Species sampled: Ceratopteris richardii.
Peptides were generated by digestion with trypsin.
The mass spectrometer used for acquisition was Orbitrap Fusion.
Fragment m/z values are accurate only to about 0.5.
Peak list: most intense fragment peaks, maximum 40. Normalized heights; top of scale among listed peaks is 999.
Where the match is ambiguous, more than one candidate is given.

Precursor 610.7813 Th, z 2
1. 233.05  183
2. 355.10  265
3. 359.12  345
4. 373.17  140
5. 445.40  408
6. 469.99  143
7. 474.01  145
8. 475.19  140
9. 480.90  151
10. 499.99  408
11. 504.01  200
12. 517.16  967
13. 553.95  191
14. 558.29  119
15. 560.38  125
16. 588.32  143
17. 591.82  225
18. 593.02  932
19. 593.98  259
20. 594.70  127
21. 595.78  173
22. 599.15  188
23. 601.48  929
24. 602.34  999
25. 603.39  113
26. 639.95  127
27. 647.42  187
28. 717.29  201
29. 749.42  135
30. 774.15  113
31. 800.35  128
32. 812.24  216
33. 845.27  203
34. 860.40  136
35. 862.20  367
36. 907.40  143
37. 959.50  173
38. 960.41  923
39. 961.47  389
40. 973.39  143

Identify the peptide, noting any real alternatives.
  LFDQDQDPSR: 99%

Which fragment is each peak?
y3 = 359.12; y4 = 474.01; y6 = 717.29; y7 = 845.27; y8 = 960.41; y8²⁺ = 480.90; b4 = 504.01; b7 = 862.20; b8 = 959.50; a2 = 233.05; precursor-H2O²⁺ = 601.48; y8 13C = 961.47